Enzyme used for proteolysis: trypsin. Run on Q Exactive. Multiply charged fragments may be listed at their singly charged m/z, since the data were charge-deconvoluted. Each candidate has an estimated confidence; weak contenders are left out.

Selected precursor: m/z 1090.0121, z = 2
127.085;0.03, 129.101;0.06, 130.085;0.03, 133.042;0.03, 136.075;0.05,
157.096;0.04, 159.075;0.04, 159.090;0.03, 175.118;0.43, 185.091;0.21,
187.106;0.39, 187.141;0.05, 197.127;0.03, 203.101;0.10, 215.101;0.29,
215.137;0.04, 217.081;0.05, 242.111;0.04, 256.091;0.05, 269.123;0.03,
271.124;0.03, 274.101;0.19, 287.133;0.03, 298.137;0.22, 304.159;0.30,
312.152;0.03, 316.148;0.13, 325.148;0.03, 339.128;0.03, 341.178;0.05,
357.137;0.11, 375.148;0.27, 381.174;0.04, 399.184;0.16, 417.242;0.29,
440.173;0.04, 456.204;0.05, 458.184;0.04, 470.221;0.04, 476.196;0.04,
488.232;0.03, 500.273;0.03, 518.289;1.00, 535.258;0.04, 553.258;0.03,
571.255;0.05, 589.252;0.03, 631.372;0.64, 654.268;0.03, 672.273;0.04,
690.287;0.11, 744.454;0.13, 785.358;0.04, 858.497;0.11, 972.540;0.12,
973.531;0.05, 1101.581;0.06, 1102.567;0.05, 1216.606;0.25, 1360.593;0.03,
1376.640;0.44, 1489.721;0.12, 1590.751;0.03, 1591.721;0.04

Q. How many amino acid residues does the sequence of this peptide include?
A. Its length is 19 residues.

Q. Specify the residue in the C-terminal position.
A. Arginine, R.

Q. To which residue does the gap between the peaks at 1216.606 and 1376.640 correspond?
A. The difference is 160.034, which corresponds to cysteine (C) with carbamidomethylation, residue mass 160.031.

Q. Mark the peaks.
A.
  175.12 y1
  304.16 y2
  417.24 y3
  518.29 y4
  631.37 y5
  744.45 y6
  858.50 y7
  972.54 y8
  1101.58 y9
  1216.61 y10
  1376.64 y11
  1489.72 y12
  215.10 b2
  316.15 b3
  690.29 b7
  287.13 y2-NH3
  298.14 b3-H2O
  399.18 b4-H2O
  456.20 b5-H2O
  672.27 b7-H2O
  785.36 b8-H2O
  187.11 a2
  159.08 internal TG
  185.09 internal TT-H2O
  187.14 internal TL-CO
  197.13 internal TL-H2O
  203.10 internal TT
  215.14 internal TL
  217.08 internal DT
  256.09 internal TGD-H2O
  274.10 internal TGD
  375.15 internal TTGD
  133.04 imm C(cam)

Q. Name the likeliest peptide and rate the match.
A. DVTTGDTLC(cam)DENNIITLER (prob. 99%)

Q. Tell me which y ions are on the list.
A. y1, y2, y3, y4, y5, y6, y7, y8, y9, y10, y11 and y12.